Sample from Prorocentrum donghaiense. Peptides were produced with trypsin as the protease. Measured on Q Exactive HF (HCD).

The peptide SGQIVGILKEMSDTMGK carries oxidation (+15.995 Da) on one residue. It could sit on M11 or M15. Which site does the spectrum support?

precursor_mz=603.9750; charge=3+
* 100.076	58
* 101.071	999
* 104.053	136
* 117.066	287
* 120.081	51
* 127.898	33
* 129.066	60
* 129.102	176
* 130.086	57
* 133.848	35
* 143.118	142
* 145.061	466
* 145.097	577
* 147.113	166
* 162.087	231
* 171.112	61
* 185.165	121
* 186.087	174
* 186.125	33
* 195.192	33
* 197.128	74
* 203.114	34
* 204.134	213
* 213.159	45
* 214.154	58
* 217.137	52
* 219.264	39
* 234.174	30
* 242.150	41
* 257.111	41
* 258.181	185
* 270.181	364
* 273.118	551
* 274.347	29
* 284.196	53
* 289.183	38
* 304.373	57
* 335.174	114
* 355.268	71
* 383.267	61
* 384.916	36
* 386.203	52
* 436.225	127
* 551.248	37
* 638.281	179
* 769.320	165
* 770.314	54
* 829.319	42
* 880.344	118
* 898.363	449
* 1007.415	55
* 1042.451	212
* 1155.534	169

Compatible with y3 at 335.174, y4 at 436.225 and y6 at 638.281: M11. Not compatible: M15. Assigned site M11: SGQIVGILKEM[Oxidation]SDTMGK.

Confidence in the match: secure, 99%
What each peak is:
101.071 → imm(Q)
273.118 → b3
145.061 → b2
270.181 → int(IVG)
117.066 → a2
204.134 → y2
1042.451 → y9
638.281 → y6
129.102 → y1-H2O
1155.534 → y10
147.113 → y1
104.053 → imm(M)
436.225 → y4
335.174 → y3
355.268 → int(ILK)
383.267 → int(IVGI)
130.086 → y1-NH3
284.196 → int(GIL)
386.203 → b4
551.248 → y5
186.125 → y2-H2O